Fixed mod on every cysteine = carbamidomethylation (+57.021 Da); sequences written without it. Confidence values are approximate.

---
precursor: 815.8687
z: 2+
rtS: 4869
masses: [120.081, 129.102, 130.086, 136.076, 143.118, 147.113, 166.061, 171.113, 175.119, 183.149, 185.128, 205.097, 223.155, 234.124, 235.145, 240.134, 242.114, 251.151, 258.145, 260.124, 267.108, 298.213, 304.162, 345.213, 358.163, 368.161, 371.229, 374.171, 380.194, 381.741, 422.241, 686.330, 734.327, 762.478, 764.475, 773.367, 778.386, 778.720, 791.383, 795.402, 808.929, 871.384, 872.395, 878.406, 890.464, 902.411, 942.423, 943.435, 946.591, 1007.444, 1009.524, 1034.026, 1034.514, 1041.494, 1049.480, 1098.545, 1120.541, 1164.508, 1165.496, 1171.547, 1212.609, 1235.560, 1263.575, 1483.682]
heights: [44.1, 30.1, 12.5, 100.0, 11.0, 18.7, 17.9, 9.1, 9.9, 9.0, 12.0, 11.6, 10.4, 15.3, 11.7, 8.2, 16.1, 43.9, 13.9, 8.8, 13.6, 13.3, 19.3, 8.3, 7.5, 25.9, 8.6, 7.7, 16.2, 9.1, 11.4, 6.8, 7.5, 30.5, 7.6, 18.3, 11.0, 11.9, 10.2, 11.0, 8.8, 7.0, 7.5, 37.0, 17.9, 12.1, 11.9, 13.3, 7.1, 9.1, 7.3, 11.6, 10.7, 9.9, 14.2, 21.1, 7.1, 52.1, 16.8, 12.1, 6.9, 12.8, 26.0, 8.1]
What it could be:
1) FGYVDFESAEDLE(-h2o)K (0.90)
Molecular formula: C75H103N15O26 | Bond coverage: 10 of 13 | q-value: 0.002 | Protein match: Nucleolin (NCL, P19338) | Organism: Homo sapiens | Neutral mass: 1629.723 Da | Order not fixed by the main ion series: F1-G2, A9-D11
Assigned peaks: 120.081 is immonium F, 129.102 is y1-H2O, 130.086 is y1-NH3, 136.076 is immonium Y, 147.113 is y1, 205.097 is b2, 240.134 is y2-H2O, 258.145 is y2, 358.163 is internal-EDL, 368.161 is b3, 371.229 is y3, 686.330 is y6, 773.367 is y7, 902.411 is y8, 1049.480 is y9, 1164.508 is y10, 1263.575 is y11

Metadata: The biological source of the sample is Homo sapiens. Sample details: material: anti-Flag immunoprecipitate from whole-cell lysate; extract: Flag affinity pull-down, SDS-PAGE gel bands. Digestion protease: trypsin. Fragmentation: HCD; instrument: Q Exactive HF.